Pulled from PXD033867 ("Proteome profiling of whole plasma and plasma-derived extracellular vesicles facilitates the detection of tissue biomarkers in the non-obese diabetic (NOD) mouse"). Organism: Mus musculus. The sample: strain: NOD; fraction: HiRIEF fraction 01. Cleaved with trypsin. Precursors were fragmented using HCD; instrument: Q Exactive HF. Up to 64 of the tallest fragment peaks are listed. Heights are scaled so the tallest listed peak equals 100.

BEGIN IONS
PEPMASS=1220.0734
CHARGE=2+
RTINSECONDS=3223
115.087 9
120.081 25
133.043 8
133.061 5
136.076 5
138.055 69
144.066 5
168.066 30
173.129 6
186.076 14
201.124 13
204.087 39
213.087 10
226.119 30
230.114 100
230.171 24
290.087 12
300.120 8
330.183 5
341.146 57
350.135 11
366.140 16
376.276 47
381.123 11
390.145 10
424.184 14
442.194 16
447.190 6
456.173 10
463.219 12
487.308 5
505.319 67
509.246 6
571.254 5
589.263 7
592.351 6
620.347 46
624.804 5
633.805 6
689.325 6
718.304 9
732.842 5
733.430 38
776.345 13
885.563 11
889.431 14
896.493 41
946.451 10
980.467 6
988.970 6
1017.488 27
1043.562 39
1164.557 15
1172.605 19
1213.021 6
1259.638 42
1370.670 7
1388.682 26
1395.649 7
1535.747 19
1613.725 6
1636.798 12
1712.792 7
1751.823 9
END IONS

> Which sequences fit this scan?
ISFDPQDTFESEFYLDEK[TMT6plex] [0.99]

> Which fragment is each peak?
120.081 (imm(F)), 136.076 (imm(Y)), 173.129 (a2), 201.124 (b2), 213.087 (internal DP), 226.119 (internal PQ), 230.171 (whole tag), 330.183 (b3-18), 341.146 (internal DPQ), 350.135 (internal SFD), 376.276 (y1), 442.194 (internal PQDT), 447.190 (internal SFDP), 456.173 (internal DPQD), 463.219 (b4), 487.308 (y2-18), 505.319 (y2), 589.263 (internal PQDTF), 620.347 (y3), 718.304 (internal PQDTFE), 733.430 (y4), 896.493 (y5), 980.467 (y14-17^2+), 988.970 (y14^2+), 1043.562 (y6), 1172.605 (y7), 1259.638 (y8), 1370.670 (y9-18), 1388.682 (y9), 1535.747 (y10), 1636.798 (y11), 1751.823 (y12)

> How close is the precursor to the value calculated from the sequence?
A theoretical m/z of 1220.0757 puts the error at -1.9 ppm.

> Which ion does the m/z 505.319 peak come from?
You are looking at y2 at m/z 505.319, which corresponds to the last 2 residues (EK), charge 1+.